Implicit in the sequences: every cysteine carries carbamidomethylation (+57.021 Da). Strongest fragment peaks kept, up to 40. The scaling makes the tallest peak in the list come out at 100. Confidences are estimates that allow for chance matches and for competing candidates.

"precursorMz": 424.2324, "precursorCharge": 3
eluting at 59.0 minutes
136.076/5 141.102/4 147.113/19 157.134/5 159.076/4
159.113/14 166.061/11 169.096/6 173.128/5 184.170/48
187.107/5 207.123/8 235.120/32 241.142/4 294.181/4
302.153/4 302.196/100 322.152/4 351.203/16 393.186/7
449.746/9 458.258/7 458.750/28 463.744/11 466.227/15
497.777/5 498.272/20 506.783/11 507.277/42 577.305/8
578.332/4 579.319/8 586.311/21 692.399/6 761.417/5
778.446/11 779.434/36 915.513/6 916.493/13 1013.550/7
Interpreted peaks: 147.113 (y1 +K); 294.181 (y2 +F); 351.203 (y3 +G); 466.227 (y4 +N[Deamidated]); 579.319 (y5 +L); 692.399 (y6 +I); 779.434 (y7 +S); 916.493 (y8 +H); 458.750 (y8(2+)); 1013.550 (y9 +P); 507.277 (y9(2+)); 586.311 (y11(2+) +SA); 187.107 (b2 +VS); 761.417 (y7-18); 449.746 (y8-18(2+)); 498.272 (y9-18(2+)); 577.305 (y11-18(2+)); 169.096 (b2-18); 159.113 (a2); 159.076 (internal SA); 207.123 (internal PH-28); 235.120 (internal PH); 322.152 (internal PHS); 393.186 (internal SAPH)
Likeliest peptide: VSAPHSILN[Deamidated]GFK, very strong
Mods: deamidation on N9
Elemental formula: C58H91N15O17
Share of listed intensity explained: 58%
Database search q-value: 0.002
From protein: 60S acidic ribosomal protein P0 (RvY_18550-1, A0A1D1W672)
Location: 235-246
Species: Ramazzottius varieornatus

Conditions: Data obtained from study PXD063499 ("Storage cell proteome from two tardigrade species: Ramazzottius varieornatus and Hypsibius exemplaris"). Species listed for the study: Ramazzottius varieornatus and Hypsibius exemplaris. Experimental condition: material: storage cells; treatment: starved 48 h. Protease for the digest: trypsin. Mass spectrometer: Orbitrap Exploris 480. Fragmentation method: HCD.